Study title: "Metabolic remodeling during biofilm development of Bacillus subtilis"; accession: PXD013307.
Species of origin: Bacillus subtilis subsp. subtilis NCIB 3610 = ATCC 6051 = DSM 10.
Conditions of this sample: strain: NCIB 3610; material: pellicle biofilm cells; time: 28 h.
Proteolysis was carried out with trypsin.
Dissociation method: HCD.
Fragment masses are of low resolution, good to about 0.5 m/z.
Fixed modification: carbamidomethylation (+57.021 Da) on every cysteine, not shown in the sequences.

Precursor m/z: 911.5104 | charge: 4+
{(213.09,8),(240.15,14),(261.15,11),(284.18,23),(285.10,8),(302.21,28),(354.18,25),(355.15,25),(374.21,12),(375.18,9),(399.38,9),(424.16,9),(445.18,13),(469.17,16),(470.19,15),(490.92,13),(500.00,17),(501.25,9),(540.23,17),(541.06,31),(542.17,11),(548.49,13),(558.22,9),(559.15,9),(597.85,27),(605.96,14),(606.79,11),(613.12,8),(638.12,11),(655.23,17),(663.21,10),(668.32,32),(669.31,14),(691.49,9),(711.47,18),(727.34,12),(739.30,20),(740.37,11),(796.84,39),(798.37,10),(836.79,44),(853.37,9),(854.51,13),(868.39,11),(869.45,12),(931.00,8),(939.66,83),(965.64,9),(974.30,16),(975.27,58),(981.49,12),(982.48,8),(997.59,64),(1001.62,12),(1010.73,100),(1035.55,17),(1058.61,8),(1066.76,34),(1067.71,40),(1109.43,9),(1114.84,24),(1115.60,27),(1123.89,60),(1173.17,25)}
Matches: {"SVDPAANPYLALSVLLAAGLDGIK(but)NKLEAPAPIDR": "30%", "SVDPAANPYLALSVLLAAGLDGIKNK(but)LEAPAPIDR": "10%"}
The doubt is over which residue is modified.
Observed mass: 3642.012 Da
Identified fragments, assuming the first: 500.00 y4, 668.32 y6, 739.30 y7, 868.39 y8, 981.49 y9, 1109.43 y10, 796.84 y14++, 1066.76 y20++, 302.21 b3, 541.06 b6, 655.23 b7, 638.12 b7-NH3, 711.47 y12++ or y20+++, 542.17 b6 isotope, 669.31 y6 isotope, 740.37 y7 isotope, 982.48 y9 isotope